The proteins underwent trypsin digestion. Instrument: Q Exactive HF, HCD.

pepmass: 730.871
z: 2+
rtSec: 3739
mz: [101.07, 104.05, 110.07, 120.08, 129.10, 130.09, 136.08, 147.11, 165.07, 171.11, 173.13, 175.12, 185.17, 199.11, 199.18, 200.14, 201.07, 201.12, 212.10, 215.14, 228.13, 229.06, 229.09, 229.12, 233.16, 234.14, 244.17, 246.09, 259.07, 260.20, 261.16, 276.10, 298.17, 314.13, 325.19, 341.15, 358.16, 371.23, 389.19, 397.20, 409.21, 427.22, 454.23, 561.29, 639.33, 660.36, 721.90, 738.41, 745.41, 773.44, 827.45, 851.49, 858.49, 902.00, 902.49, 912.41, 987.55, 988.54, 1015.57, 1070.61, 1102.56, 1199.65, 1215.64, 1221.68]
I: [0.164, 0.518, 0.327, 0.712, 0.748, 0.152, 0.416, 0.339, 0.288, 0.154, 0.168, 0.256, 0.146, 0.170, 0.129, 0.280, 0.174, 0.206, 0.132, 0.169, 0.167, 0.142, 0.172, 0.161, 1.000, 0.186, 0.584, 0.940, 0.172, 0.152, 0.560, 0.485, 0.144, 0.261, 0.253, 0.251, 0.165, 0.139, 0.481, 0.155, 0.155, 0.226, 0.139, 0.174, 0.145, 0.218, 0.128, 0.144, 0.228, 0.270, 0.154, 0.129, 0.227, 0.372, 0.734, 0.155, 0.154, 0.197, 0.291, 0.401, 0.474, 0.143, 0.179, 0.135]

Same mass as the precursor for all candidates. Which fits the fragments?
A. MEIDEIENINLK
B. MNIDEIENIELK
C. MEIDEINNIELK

Candidate B. Matched b and y ions stand at 2 for A, 7 for B and 2 for C.

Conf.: 0.99
Marked peaks: 104.05 -> Imm-M, 129.10 -> y1-H2O+, 130.09 -> y1-NH3+, 147.11 -> y1+, 229.06 -> b2-NH3+, 246.09 -> b2+, 260.20 -> y2+, 371.23 -> y3-H2O+, 745.41 -> y6+, 858.49 -> y7+, 1102.56 -> y9+, 1215.64 -> y10+